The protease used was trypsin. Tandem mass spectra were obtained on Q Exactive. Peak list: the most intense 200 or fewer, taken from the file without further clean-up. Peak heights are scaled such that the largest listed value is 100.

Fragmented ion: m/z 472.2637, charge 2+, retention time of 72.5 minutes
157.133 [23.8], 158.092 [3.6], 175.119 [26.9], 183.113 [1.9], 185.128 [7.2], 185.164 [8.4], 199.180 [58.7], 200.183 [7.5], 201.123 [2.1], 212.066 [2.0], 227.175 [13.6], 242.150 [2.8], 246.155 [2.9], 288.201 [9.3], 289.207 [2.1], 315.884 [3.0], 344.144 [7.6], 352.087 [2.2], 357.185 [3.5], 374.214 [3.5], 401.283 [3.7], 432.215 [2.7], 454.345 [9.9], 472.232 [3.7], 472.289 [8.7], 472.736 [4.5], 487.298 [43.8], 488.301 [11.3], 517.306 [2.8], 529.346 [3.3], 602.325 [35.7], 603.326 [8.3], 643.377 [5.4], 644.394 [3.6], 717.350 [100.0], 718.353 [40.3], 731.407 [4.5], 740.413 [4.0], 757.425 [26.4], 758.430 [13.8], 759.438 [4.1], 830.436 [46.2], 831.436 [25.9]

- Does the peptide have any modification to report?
  No reportable modification.

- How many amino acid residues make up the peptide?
  Length: 8 residues.

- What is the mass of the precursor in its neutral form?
  942.513 Da, from (m/z − 1.00728) × 2.

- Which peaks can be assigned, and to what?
  y1 +R = 175.119; y2 +A = 246.155; y3 +Q = 374.214; y4 +L = 487.298; y5 +D = 602.325; y6 +D = 717.350; y7 +L = 830.436; b2 +IL = 227.175; y1-NH3 = 158.092; y3-NH3 = 357.185; a2 = 199.180; internal LQ = 242.150; internal LDD = 344.144; a2 iso1 = 200.183; y4 iso1 = 488.301; y5 iso1 = 603.326; y6 iso1 = 718.353; y7 iso1 = 831.436

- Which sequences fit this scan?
  ILDDLQAR [99%]

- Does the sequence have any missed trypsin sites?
  No, none.

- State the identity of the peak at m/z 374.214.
  The signal at m/z 374.214 corresponds to y3, namely the last 3 residues (QAR), charge 1+.